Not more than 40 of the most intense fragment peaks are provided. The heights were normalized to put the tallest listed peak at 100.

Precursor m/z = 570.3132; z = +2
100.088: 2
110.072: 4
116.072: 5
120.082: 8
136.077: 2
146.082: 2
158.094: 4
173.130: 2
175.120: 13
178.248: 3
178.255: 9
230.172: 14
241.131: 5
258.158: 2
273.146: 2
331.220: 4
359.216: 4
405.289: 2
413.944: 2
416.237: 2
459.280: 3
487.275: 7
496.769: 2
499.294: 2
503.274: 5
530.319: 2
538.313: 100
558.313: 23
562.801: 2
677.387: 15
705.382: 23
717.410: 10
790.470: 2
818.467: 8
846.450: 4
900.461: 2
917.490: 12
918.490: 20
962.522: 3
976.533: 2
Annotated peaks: y1 +R 175.120; b1 +(+229.16)-E 359.216; b2 +G 416.237; b3 +A 487.275; b4 +A 558.313; b5 +F 705.382; b6 +L 818.467; y1-NH3 158.094; y2-CH4SO 258.158; y7-CH4SO 717.410; a1 331.220; a3 459.280; a4 530.319; a5 677.387; a6 790.470; precursor-CH4SO 2+ 538.313; F immonium 120.082; whole tag 230.172
Best hit: (+229.16)-EGAAFLM(+15.99)R
Probability: 99%
Monoisotopic mass: 1138.6008 Da | Precursor error: +9.7 ppm | Bond coverage: 7 of 7 | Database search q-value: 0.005 | From protein: DNA repair protein RadA (radA, B8G1T4) | Organism: Desulfitobacterium hafniense

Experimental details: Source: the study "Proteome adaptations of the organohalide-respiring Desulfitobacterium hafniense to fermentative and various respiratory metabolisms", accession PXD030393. Organism: Desulfitobacterium hafniense DCB-2. Experimental condition: strain: DCB-2; material: cells; extract: OFF-Gel peptide fraction; fraction: 08. Cleavage enzyme: trypsin. These are HCD spectra acquired on Orbitrap Fusion Lumos.